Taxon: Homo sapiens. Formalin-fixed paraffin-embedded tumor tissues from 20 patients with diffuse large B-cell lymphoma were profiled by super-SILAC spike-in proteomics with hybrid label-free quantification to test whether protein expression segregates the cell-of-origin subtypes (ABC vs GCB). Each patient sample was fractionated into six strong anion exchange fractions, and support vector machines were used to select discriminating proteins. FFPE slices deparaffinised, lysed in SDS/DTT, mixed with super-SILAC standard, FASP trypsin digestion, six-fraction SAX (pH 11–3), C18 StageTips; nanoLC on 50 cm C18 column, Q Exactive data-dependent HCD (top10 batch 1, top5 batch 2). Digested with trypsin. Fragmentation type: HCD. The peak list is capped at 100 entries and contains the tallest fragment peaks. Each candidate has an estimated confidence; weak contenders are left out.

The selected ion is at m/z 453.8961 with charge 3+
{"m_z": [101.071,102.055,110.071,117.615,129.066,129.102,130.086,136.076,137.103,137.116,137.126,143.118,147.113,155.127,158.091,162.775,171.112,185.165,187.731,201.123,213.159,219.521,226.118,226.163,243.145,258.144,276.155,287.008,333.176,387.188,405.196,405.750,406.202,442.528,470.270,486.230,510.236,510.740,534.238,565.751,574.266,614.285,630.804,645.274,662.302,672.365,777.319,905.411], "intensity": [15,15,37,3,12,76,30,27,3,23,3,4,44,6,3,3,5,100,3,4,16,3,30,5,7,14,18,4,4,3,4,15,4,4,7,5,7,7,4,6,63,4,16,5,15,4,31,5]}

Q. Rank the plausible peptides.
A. VIGANKN[+0.9840]QEEEK, 0.90; VIGANKNQ[+0.9840]EEEK, 0.05

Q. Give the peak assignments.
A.
185.17	a2
129.10	y1-H2O
574.27	y10++
147.11	y1
777.32	y6
130.09	y1-NH3
276.16	y2
630.80	y11++
213.16	b2
101.07	imm(Q)
102.06	imm(E)
662.30	y5
258.14	y2-H2O
129.07	internal-GA
510.74	y8++ isotope
510.24	y8++
243.15	internal-NK
565.75	y10-NH3++
486.23	internal-NKN[+0.9840]Q
171.11	internal-IG
905.41	y7
645.27	y5-NH3
534.24	y4
143.12	internal-IG-CO
405.20	y3
387.19	y3-H2O